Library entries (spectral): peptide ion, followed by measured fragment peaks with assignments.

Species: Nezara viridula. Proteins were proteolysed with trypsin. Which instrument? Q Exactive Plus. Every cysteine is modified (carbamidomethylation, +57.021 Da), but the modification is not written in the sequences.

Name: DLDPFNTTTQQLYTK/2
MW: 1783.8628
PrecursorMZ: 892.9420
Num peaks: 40
129.102 19 y(1)-H2O
136.076 25 Imm-Y
147.113 26 y(1)
185.091 15 DP-CO internal
201.123 85 a(2)
213.087 17 DP internal
217.134 95 PF-CO internal
229.118 52 b(2)
245.129 49 PF internal
248.160 54 y(2)
344.145 33 b(3)
359.171 51 PFN internal
360.151 19
411.223 68 y(3)
441.196 19 b(4)
442.208 17
460.218 16 PFNT internal
524.307 28 y(4)
592.295 19
652.365 19 y(5)
712.363 23 y(12)-H2O++
712.857 71 y(12)-NH3++
721.369 96 y(12)++
721.870 100 y(12)++ M+1
770.359 15
770.874 15
780.422 19 y(6)
881.474 48 y(7)
982.518 69 y(8)
1083.567 72 y(9)
1178.589 15
1179.587 19
1180.579 30 y(10)-NH3
1197.608 86 y(10)
1237.597 14
1344.673 21 y(11)
1345.678 21 y(11) M+1
1441.732 37 y(12)
1442.735 37 y(12) M+1
1540.689 18
Confidence: high, 99%

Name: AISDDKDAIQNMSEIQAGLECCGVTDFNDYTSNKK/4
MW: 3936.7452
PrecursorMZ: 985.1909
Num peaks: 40
371.230 26
456.317 16
529.266 18 b(10)++
577.331 17 y(5)
586.282 44 b(11)++
651.808 18 b(12)++
727.321 13 b(7)-H2O
740.397 28 y(6)
743.870 41
745.334 40 b(7)
750.836 16 b(14)-H2O++
816.374 39 b(8)
873.396 20
904.884 27 y(15)++
929.455 58 b(9)
969.414 30 y(16)++
987.435 19
1025.951 13 y(17)++
1054.458 100 y(18)++
1057.518 32 b(10)
1063.474 13
1089.974 80 y(19)++
1116.533 30 y(9)
1145.492 49 y(20)-NH3++
1154.001 43 y(20)++
1154.506 72 y(20)++ M+1
1171.559 31 b(11)
1210.545 41 y(21)++
1231.547 21 y(10)
1252.549 18
1275.063 21 y(22)++
1290.619 18
1302.599 15 b(12)
1318.588 57 y(23)++
1332.608 51 y(11)
1441.126 13 y(25)++
1486.734 72
1488.709 40 y(13)
1489.690 15
1518.682 21 b(14)
Confidence: high, 99%